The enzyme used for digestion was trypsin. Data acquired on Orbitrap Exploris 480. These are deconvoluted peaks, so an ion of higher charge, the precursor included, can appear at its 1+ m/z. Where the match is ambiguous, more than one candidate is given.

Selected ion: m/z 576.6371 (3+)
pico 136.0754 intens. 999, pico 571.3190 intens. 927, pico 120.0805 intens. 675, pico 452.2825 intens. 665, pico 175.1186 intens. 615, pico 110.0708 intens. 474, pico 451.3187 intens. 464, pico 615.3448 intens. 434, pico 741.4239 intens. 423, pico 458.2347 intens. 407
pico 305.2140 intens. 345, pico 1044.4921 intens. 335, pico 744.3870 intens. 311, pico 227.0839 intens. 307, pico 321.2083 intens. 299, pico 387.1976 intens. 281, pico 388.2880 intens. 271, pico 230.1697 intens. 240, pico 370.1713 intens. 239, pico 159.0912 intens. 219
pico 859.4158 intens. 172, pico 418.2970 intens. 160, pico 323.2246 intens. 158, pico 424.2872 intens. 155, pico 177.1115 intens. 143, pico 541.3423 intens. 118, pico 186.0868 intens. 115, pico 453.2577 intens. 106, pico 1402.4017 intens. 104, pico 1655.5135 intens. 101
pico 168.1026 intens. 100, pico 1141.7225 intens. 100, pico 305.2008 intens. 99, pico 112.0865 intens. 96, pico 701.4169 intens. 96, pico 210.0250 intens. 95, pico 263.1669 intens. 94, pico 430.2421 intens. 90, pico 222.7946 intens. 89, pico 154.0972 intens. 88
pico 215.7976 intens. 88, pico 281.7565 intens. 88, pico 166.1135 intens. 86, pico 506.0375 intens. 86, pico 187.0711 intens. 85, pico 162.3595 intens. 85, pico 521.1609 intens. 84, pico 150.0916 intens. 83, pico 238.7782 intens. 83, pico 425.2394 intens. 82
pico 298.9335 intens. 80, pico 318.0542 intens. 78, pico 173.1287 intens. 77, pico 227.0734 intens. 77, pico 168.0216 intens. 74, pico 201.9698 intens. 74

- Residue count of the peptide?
  12 residues.

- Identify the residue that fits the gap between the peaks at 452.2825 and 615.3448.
  It works out to 163.0623, which fits tyrosine (Y) (residue mass 163.0633).

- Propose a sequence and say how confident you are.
  [TMTpro]-FYEDQGLLAPDR
Confidence: secure, 99%

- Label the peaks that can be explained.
  Y immonium 136.0754, y5 571.3190, F immonium 120.0805, b1 452.2825, y1 175.1186, b2 615.3448, y7 741.4239, y4 458.2347, cleaved tag 305.2140, b6 1044.4921, b3 744.3870, y3 387.1976, y3-NH3 370.1713, b4 859.4158, a1 424.2872, internal-QG 186.0868, R-NH3 immonium 112.0865